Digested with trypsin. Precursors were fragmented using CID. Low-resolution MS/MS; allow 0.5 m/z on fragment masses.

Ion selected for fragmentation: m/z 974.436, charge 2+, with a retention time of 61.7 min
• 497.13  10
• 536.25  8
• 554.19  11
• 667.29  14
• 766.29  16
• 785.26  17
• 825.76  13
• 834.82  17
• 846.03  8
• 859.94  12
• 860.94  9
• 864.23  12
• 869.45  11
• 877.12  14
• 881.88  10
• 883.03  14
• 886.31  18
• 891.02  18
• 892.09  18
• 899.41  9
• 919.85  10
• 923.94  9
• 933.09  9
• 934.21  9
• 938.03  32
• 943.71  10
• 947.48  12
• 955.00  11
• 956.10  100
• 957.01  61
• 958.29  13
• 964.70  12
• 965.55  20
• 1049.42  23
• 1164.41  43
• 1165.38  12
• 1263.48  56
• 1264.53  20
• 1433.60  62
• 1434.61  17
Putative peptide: EGGGTIGIVDYTNYDDMK
Confidence: 60%
Runners-up: EGGGTLGIVDYTNYDDMK (30%)
These differ only by I and L, which have the same mass.
Explained peaks (first sequence): {"497.13": "b6-18", "554.19": "b7-18", "667.29": "b8-18", "766.29": "b9-18", "785.26": "y6", "881.88": "y16^2", "886.31": "y7", "899.41": "b10", "965.55": "parent-18^2", "1049.42": "y8", "1164.41": "y9", "1165.38": "y9 isotope", "1263.48": "y10", "1264.53": "y10 isotope", "1433.60": "y12", "1434.61": "y12 isotope"}